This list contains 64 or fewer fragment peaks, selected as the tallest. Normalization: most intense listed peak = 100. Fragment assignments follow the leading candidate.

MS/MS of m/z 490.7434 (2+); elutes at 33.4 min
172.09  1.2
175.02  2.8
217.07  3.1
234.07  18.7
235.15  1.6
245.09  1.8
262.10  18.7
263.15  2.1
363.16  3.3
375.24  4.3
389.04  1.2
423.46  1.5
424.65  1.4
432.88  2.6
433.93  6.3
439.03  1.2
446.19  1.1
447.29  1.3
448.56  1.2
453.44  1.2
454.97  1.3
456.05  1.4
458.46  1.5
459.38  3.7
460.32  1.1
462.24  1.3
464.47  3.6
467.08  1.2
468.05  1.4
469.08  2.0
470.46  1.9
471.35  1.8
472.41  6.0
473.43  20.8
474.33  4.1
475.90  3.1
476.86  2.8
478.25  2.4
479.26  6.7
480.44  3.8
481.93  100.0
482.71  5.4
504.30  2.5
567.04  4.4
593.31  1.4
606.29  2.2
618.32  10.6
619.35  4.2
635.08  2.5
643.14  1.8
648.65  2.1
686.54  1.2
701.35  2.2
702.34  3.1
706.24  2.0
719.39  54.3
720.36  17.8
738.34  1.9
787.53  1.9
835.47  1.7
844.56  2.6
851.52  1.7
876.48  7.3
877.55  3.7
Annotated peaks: 175.02: y1 | 375.24: y3 | 504.30: y4 | 618.32: y5 | 719.39: y6 | 363.16: b3 | 606.29: b5 | 234.07: a2 | 262.10: y2 or b2 | 481.93: precursor-H2O^2+ | 619.35: y5 isotope | 720.36: y6 isotope
Putative IDs:
1. NFTNEISR	high
Modified residues: none
Mass error: -0.1 ppm
Backbone bonds with an ion: 5 of 7
Species: Clostridioides difficile

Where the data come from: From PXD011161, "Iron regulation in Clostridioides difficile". Taxonomy: Clostridioides difficile 050-P50-2011. Conditions of this sample: material: cells (cytoplasmic proteome); genotype: wild type; treatment: low iron; dose: 0.2 µM iron; time: exponential growth phase; medium: Clostridium difficile minimal medium (CDMM). The peptides come from proteins digested with trypsin. Acquired on LTQ Orbitrap Elite with CID. Fragment tolerance: 0.5 m/z.